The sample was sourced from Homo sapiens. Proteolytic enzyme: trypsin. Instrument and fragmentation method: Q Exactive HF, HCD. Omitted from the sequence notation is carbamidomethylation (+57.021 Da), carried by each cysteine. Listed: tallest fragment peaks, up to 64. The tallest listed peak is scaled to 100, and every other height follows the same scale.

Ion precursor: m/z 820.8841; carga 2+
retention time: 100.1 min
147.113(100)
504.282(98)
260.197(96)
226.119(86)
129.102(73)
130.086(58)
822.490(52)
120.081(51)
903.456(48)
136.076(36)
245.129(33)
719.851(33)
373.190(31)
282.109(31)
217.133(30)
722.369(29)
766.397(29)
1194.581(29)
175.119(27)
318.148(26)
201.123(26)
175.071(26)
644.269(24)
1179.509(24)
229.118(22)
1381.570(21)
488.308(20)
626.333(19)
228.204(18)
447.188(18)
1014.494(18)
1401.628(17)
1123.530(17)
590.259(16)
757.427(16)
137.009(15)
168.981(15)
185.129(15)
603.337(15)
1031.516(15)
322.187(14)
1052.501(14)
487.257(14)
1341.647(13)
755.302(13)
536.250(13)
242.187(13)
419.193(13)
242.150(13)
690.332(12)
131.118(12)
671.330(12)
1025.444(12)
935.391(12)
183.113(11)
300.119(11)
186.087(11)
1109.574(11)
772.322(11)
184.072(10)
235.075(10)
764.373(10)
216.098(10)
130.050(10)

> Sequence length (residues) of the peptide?
The peptide is 13 residues long.

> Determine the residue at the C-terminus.
K = lysine.

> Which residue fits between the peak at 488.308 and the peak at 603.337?
The observed gap, 115.029, agrees with the residue mass of aspartate (D), 115.027.

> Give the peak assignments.
147.11  y1
260.20  y2
488.31  y4
603.34  y5
766.40  y6
903.46  y7
1031.52  y8
1194.58  y9
1341.65  y10
671.33  y10(2+)
719.85  y11(2+)
300.12  b3
447.19  b4
1381.57  b11
129.10  y1-H2O
130.09  y1-NH3
242.19  y2-H2O
1014.49  y8-NH3
282.11  b3-H2O
175.07  a2
419.19  a4
201.12  int DL-CO
217.13  int PF-CO
229.12  int DL
245.13  int PF
536.25  int PFYQ
120.08  immonium F
136.08  immonium Y

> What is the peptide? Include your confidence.
DSPFYQHYDLDLK (0.99)

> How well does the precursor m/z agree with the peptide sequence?
Expected m/z 820.8832; deviation +1.1 ppm.